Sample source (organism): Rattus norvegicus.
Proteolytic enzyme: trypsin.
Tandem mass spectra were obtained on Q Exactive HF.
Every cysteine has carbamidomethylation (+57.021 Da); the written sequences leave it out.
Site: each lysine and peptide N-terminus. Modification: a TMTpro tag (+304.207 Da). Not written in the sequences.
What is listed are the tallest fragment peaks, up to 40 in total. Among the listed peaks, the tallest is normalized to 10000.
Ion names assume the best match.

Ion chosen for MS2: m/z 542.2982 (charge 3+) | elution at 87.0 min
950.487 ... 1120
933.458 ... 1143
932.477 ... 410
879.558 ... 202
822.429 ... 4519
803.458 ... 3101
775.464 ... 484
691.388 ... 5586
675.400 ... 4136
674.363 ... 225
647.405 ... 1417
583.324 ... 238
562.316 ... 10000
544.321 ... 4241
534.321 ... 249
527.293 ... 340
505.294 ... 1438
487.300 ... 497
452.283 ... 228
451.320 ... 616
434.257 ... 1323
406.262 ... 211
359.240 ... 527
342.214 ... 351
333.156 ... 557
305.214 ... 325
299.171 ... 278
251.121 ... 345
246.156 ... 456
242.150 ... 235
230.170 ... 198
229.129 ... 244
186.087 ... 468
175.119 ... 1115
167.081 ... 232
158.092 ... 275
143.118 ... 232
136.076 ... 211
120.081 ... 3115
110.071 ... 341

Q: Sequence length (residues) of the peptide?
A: A total of 12 residues.

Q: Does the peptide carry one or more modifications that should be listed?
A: Nope.

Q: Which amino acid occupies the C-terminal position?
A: R (arginine).

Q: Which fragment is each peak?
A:
m/z 175.119: y1 +R
m/z 246.156: y2 +A
m/z 359.240: y3 +L
m/z 487.300: y4 +Q
m/z 544.321: y5 +G
m/z 691.388: y6 +F
m/z 822.429: y7 +M
m/z 950.487: y8 +Q
m/z 434.257: b1 +E
m/z 505.294: b2 +A
m/z 562.316: b3 +G
m/z 675.400: b4 +L
m/z 803.458: b5 +Q
m/z 158.092: y1-NH3
m/z 229.129: y2-NH3
m/z 342.214: y3-NH3
m/z 527.293: y5-NH3
m/z 674.363: y6-NH3
m/z 933.458: y8-NH3
m/z 406.262: a1
m/z 534.321: a3
m/z 647.405: a4
m/z 775.464: a5
m/z 186.087: int. GQ
m/z 242.150: int. LQ
m/z 299.171: int. GLQ
m/z 333.156: int. FGQ
m/z 120.081: Imm-F
m/z 305.214: intact tag

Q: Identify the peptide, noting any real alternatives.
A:
#1 EAGLQMFGQLAR (confident, 99%)

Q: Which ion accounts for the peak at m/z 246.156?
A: m/z 246.156 is y2: the last 2 residues (AR), charge 1+.

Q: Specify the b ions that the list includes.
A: b1, b2, b3, b4 and b5.

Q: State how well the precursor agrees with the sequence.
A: 0.0 ppm, based on a calculated m/z of 542.2982.

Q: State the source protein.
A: Ubiquitin conjugation factor E4 A (Ube4a, Q6P7A2), residues 833 to 844.